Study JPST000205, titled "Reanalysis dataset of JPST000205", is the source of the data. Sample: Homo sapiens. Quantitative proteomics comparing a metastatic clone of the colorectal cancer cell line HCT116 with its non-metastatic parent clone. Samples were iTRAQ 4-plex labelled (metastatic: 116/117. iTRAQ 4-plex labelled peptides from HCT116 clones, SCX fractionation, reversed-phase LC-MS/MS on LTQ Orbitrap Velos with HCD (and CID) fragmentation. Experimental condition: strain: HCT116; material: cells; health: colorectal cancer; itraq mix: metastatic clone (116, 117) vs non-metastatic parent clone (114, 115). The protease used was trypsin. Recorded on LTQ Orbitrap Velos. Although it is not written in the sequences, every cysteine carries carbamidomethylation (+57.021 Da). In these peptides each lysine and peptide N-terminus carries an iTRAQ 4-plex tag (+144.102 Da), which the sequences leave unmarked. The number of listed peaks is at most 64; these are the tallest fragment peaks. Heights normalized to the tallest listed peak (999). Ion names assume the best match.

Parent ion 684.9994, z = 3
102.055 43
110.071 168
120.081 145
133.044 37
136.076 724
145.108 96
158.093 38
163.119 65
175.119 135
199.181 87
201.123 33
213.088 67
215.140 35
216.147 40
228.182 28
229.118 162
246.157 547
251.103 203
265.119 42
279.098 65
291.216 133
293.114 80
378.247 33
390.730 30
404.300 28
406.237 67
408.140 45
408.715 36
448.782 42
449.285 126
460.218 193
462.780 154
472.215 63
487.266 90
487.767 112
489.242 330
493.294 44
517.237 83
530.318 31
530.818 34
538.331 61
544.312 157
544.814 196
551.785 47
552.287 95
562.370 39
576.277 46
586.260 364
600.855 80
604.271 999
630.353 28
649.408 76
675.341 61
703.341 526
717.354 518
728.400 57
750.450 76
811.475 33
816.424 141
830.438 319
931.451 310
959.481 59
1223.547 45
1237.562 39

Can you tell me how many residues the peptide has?
A total of 17 residues.

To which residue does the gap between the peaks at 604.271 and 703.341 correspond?
Taking the difference yields 99.070, in agreement with valine (V), residue mass 99.068.

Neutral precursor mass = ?
Subtract 1.00728 from the m/z and multiply the result by 3: 2051.976 Da.

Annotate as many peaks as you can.
- 175.119: y1 +R
- 246.157: y2 +A
- 489.242: y4 +QD
- 717.354: y6 +ID
- 830.438: y7 +L
- 959.481: y8 +E
- 1237.562: y10 +DY
- 216.147: b1 +A
- 460.218: b3 +ED
- 517.237: b4 +G
- 604.271: b5 +S
- 703.341: b6 +V
- 816.424: b7 +I
- 931.451: b8 +D
- 1223.547: b10 +YE
- 158.093: y1-NH3
- 472.215: y4-NH3
- 586.260: b5-H2O
- 576.277: a5
- 675.341: a6
- 201.123: internal-ID-CO
- 229.118: internal-ID
- 251.103: internal-DY-CO
- 265.119: internal-YE-CO
- 279.098: internal-DY
- 293.114: internal-YE
- 408.140: internal-DYE
- 102.055: E immonium
- 136.076: Y immonium
- 145.108: tag ion

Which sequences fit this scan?
1) AEDGSVIDYELIDQDAR, firm, 99%

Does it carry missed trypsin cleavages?
There are none.

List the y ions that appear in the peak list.
y1, y2, y4, y6, y7, y8 and y10.

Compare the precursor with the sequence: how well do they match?
The calculated m/z comes out at 684.9996, for an error of -0.3 ppm.

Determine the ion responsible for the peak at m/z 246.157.
m/z 246.157 corresponds to y2, i.e. the last 2 residues (AR), charge 1+.